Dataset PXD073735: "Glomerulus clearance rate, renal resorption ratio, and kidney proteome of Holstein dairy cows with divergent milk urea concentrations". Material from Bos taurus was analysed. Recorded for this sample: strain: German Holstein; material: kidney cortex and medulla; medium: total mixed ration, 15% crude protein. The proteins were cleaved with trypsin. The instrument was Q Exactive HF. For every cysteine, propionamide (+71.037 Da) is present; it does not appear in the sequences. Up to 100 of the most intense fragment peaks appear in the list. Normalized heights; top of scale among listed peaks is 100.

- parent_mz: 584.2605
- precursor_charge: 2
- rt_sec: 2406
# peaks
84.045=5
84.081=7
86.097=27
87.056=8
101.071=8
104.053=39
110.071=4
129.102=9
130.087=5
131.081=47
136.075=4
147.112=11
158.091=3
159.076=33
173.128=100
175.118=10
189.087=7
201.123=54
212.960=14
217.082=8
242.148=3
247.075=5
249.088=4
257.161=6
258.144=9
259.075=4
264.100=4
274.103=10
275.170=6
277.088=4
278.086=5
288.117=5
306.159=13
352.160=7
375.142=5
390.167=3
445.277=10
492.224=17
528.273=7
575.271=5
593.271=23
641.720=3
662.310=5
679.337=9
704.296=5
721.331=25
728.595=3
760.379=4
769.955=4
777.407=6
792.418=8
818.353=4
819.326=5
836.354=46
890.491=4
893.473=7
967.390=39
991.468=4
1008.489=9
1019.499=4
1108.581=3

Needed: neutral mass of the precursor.
1166.506 Da, obtained as 2 × (m/z − 1.00728).

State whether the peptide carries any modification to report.
Nope.

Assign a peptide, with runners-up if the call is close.
SLMDQTGEMR
Probability correct: 99%

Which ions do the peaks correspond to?
- imm(E-H2O), 84.045
- imm(L/I), 86.097
- imm(Q), 101.071
- imm(M), 104.053
- int(TG-CO), 131.081
- y1-NH3, 158.091
- int(TG), 159.076
- a2, 173.128
- y1, 175.118
- b2, 201.123
- int(MD), 247.075
- int(TGE), 288.117
- y2, 306.159
- y6-H2O++, 352.160
- y4, 492.224
- y5, 593.271
- y6-NH3, 704.296
- y6, 721.331
- y7-H2O, 818.353
- y7-NH3, 819.326
- y7, 836.354
- y8, 967.390

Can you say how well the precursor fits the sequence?
Calculation gives m/z 584.2603, hence an error of +0.4 ppm.